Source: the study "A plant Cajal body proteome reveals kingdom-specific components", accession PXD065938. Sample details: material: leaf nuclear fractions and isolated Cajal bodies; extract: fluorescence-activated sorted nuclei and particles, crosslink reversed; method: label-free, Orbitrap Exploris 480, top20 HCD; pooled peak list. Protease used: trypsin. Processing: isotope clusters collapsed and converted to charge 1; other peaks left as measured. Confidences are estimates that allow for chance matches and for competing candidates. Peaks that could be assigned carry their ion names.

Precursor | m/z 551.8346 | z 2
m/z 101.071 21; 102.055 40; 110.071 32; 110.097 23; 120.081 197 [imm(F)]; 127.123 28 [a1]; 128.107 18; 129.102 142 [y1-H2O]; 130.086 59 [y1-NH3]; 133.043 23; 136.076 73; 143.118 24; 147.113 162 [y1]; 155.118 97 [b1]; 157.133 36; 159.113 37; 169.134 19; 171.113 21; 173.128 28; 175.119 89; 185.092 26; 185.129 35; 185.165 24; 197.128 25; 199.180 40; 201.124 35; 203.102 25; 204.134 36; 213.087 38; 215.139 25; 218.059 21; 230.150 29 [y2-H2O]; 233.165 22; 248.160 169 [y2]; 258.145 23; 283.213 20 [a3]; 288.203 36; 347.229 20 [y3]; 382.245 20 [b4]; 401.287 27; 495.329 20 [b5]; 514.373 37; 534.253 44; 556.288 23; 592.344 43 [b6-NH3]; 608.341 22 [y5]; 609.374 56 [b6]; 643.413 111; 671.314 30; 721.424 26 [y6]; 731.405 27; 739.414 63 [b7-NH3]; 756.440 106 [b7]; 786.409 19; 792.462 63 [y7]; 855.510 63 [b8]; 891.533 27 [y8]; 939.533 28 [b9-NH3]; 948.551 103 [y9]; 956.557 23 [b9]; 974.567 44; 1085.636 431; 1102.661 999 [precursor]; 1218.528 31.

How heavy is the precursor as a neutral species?
Neutral mass = 2 × (m/z − 1.00728) = 1101.655 Da.

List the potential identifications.
1. [Delta:H(2)C(2)]-KGVAINFVTK (confidence 0.85)

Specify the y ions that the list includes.
y1, y2, y3, y5, y6, y7, y8 and y9.

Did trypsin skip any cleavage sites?
1 missed: after K1.

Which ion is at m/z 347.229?
mz=347.229; ion=y3; description=the last 3 residues (VTK), charge 1+